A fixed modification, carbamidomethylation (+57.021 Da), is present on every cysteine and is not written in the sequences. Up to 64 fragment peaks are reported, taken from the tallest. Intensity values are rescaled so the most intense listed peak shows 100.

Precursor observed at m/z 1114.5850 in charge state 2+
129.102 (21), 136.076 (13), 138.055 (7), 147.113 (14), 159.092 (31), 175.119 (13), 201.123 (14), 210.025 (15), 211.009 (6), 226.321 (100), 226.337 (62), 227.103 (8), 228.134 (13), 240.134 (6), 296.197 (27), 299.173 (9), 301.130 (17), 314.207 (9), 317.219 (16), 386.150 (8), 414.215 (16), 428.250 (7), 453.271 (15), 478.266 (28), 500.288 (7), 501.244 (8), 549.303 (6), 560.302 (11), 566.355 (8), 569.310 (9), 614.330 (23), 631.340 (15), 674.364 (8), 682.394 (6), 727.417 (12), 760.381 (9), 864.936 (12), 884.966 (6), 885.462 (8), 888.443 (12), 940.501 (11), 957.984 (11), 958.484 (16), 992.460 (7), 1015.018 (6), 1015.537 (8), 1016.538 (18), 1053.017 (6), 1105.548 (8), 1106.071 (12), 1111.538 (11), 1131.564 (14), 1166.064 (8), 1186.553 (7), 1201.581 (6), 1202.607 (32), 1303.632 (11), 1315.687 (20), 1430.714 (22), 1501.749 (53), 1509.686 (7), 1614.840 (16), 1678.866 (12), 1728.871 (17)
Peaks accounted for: [(147.113, "y1+ +K"), (317.219, "y3+ +GL"), (560.302, "y5+ +NE"), (631.340, "y6+ +A"), (760.381, "y7+ +E"), (888.443, "y8+ +Q"), (1016.538, "y9+ +K"), (1131.564, "y10+ +D"), (1202.607, "y11+ +A"), (1315.687, "y12+ +I"), (1430.714, "y13+ +D"), (1501.749, "y14+ +A"), (1614.840, "y15+ +I"), (1728.871, "y16+ +N"), (864.936, "y16++"), (957.984, "y17++ +W"), (201.123, "b2+ +LS"), (314.207, "b3+ +I"), (500.288, "b4+ +W"), (614.330, "b5+ +N"), (727.417, "b6+ +I"), (129.102, "y1-H2O+"), (428.250, "y4-H2O+"), (296.197, "b3-H2O+"), (1106.071, "parent-NH3++"), (228.134, "int. NI"), (299.173, "int. NIA"), (301.130, "int. WN"), (414.215, "int. IWN"), (501.244, "int. SIWN"), (159.092, "W immonium"), (958.484, "y17++ M+1")]
Proposed peptide: LSIWNIADIADKQEANEGLK (99%)
PTMs: none
Calculated mass: 2227.1485 Da
Intensity explained: 55%
Cleavages seen: 16 of 19
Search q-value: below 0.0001
Protein's organism: Rattus norvegicus
Observed mass: 2227.155 Da
Order not fixed by the main ion series: L1-S2, N16-E17, G18-L19

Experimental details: The origin of the sample is Rattus norvegicus. Sample conditions: strain: Brown Norway; material: visual cortex. The proteins were cleaved with trypsin. Tandem mass spectra were obtained on Orbitrap Exploris 480.